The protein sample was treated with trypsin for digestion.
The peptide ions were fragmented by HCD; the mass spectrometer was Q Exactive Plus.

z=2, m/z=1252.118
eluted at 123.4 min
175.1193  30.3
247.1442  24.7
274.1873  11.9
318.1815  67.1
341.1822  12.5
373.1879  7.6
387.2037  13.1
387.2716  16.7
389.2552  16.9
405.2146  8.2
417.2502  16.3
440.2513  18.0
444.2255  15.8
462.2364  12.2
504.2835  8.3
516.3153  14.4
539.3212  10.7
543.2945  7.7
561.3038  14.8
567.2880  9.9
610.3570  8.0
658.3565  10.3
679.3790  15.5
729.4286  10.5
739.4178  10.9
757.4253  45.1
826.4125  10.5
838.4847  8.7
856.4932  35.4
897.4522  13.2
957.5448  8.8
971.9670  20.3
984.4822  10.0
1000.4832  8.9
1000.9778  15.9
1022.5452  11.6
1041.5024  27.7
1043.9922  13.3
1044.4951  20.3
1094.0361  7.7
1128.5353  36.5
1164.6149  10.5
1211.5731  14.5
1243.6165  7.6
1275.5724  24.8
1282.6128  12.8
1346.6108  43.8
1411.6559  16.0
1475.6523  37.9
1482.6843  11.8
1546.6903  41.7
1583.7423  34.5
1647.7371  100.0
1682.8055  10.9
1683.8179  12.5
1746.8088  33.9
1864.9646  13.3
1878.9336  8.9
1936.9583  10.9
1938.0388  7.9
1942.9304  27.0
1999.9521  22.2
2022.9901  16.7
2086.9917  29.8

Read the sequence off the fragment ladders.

The 2+ precursor at m/z 1252.118 corresponds to a neutral mass of 2502.221 Da.

y series, C-terminal residue first, counted from water plus a proton (19.018):
y1 175.1193: +156.1015 = R
y2 274.1873: +99.0680 = V
y3 387.2716: +113.0843 = L/I
y4 516.3153: +129.0437 = E
y5 679.3790: +163.0637 = Y
y6 826.4125: +147.0335 = M(+15.99)
y7 897.4522: +71.0397 = A
y8 984.4822: +87.0300 = S
y9 1041.5024: +57.0202 = G
y10 1128.5353: +87.0329 = S
y11 1275.5724: +147.0371 = M(+15.99)
y12 1346.6108: +71.0384 = A
y13 1475.6523: +129.0415 = E
y14 1546.6903: +71.0380 = A
y15 1647.7371: +101.0468 = T
y16 1746.8088: +99.0717 = V
y18 1942.9304: +196.1216 = possibly P + V (order not shown)
y19 1999.9521: +57.0217 = G
y20 2086.9917: +87.0396 = S
MH+ - last y ion: 416.24 = a gap of unknown composition

b series, N-terminal end first, starting from the mass of a proton (1.007):
b2 247.1442: +246.1369 = possibly F + V (order not shown)
b3 318.1815: +71.0373 = A
b4 417.2502: +99.0687 = V
b5 504.2835: +87.0333 = S
b6 561.3038: +57.0203 = G
b7 658.3565: +97.0527 = P
b8 757.4253: +99.0688 = V
b9 856.4932: +99.0679 = V
b10 957.5448: +101.0516 = T

These singly charged ions give only part of the sequence: [246.1369]AVSGPVVTAEAM(+15.99)SGSAM(+15.99)YELVR. L stands for leucine or isoleucine, which have the same mass.

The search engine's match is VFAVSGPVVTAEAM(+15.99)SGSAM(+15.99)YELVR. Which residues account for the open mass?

246.1369 Da is VF, whose residues add up to 246.137.
The peptide's calculated mass is 2502.213 Da.

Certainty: high
Identified fragments: 175.1193: y1 | 274.1873: y2 | 387.2716: y3 | 516.3153: y4 | 679.3790: y5 | 826.4125: y6 | 897.4522: y7 | 984.4822: y8 | 1041.5024: y9 | 1128.5353: y10 | 1275.5724: y11 | 1346.6108: y12 | 1475.6523: y13 | 1546.6903: y14 | 1647.7371: y15 | 1746.8088: y16 | 1942.9304: y18 | 971.9670: y18²⁺ | 1999.9521: y19 | 1000.4832: y19²⁺ | 2086.9917: y20 | 1043.9922: y20²⁺ | 247.1442: b2 | 318.1815: b3 | 417.2502: b4 | 504.2835: b5 | 561.3038: b6 | 658.3565: b7 | 757.4253: b8 | 856.4932: b9 | 957.5448: b10 | 1211.5731: y11-CH4SO | 1282.6128: y12-CH4SO | 1411.6559: y13-CH4SO | 1482.6843: y14-CH4SO | 1583.7423: y15-CH4SO | 1682.8055: y16-CH4SO | 1878.9336: y18-CH4SO | 2022.9901: y20-CH4SO | 543.2945: b6-H2O | 739.4178: b8-H2O | 838.4847: b9-H2O | 389.2552: a4 | 729.4286: a8 | 341.1822: int. VSGP | 405.2146: int. FAVS | 1000.9778: y19²⁺ M+1 | 1044.4951: y20²⁺ M+1 | 1683.8179: y16-CH4SO M+1